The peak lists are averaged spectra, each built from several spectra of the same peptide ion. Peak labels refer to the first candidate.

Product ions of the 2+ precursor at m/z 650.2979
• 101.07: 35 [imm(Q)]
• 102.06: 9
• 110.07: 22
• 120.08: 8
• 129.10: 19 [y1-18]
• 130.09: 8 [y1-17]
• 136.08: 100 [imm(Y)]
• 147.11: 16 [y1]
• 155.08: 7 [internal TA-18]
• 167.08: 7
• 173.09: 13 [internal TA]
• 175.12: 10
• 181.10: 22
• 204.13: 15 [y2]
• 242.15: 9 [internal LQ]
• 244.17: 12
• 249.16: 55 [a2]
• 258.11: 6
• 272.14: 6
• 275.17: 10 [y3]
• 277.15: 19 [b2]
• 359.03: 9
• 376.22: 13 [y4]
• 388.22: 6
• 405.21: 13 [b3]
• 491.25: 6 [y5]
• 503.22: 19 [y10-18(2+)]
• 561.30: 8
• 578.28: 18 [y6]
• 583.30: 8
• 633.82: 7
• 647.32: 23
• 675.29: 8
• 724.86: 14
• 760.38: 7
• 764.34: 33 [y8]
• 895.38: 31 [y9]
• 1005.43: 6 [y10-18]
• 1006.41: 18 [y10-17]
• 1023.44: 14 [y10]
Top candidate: YLQMN(deam)ASDTAGK (confident, 99%)
Calculated mass: 1298.5813 Da; Share of listed intensity explained: 71%; Backbone bonds with an ion: 9 of 11; Protein's organism: Escherichia coli; Order taken from the database: Y1-L2, N5-A6

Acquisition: This sample is of Escherichia coli origin. The peptide ions were fragmented by HCD.